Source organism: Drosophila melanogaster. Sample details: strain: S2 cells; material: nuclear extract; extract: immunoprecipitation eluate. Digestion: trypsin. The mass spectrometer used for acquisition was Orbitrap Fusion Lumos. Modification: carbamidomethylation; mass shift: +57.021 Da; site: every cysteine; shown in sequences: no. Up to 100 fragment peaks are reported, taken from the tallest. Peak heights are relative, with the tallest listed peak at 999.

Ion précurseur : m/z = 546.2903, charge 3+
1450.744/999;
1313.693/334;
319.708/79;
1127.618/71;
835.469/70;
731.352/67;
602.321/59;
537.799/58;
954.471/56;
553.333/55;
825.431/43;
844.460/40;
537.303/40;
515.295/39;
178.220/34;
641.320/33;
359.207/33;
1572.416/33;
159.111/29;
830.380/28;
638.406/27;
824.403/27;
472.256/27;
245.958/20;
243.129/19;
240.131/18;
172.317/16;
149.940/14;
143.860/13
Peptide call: SVHGEAVFGDLPRPR
Reliability: 90%
Mods: none; Elemental formula: C72H113N23O21; Monoisotopic mass: 1635.8481 Da; Protein: LOBE (PRAS40, Q7JXA2); Residues: 541-555; Species: Drosophila melanogaster; Observed mass: 1635.849 Da; Order taken from the database: S1-V2, G4-E5, A6-D10, L11-R15
Peak identities:
1450.744  y13+
1313.693  y12+
319.708  y5++
1127.618  y10+
159.111  a2+
638.406  y5+